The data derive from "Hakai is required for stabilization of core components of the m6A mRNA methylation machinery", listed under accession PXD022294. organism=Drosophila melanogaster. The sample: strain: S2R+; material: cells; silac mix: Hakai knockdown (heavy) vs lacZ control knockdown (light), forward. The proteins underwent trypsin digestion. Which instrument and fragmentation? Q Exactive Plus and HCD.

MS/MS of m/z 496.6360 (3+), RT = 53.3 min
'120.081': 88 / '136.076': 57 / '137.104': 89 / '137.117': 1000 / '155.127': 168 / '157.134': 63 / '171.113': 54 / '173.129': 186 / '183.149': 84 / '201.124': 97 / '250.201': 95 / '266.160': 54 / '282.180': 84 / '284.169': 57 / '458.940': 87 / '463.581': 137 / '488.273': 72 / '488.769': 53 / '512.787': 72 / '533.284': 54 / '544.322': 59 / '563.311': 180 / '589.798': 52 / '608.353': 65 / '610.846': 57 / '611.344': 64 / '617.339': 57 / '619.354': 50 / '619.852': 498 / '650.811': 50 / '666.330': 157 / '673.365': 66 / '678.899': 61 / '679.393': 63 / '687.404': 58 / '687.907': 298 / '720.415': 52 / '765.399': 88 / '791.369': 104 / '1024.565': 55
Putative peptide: IK[Label:13C(6)15N(2)]LTTNK[Label:13C(6)15N(2)]EFLEK[Label:13C(6)15N(2)]
ID confidence: 99%
Modified residues: a heavy SILAC label on K2, a heavy SILAC label on K7 and a heavy SILAC label on K12; Chemical formula: C49[13C]18H114N10[15N]6O20; Precursor mass error: +2.7 ppm; Intensity explained: 63%; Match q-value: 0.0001; Order taken from the database: T5-K7, F9-L10
Fragment matches:
137.117 y1-H2O
619.852 y10 2+
687.907 y11 2+
563.311 y9 2+
155.127 y1
250.201 b2
120.081 imm. F
458.940 y11 3+
512.787 y8 2+
673.365 y5
611.344 y10-NH3 2+
679.393 y11-NH3 2+
678.899 y11-H2O 2+
544.322 y4
610.846 y10-H2O 2+
284.169 y2
1024.565 y8
266.160 y2-H2O